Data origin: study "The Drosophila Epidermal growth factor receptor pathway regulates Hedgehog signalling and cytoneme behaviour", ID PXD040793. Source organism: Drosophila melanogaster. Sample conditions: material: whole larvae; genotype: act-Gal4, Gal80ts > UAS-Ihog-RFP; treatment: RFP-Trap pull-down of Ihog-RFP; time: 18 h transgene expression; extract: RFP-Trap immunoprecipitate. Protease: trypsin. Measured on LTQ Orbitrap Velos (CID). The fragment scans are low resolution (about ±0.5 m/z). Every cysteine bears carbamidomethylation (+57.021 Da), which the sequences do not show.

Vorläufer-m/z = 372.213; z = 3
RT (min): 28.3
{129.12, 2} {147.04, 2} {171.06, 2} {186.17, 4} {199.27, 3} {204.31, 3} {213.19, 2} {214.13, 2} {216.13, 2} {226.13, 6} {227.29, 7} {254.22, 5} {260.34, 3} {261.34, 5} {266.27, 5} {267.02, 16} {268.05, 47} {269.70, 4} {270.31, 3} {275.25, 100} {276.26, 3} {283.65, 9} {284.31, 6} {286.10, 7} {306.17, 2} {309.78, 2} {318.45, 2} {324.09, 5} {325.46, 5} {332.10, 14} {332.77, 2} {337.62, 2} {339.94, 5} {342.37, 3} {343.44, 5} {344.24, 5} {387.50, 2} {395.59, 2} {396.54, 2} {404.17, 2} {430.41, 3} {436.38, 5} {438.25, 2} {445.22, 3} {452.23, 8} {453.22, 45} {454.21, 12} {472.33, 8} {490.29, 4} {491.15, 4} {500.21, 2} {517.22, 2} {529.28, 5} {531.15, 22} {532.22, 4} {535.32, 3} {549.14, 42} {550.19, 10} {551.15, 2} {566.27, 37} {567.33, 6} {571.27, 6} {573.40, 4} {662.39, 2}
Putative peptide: no reliable match
Observed mass: 1113.617 Da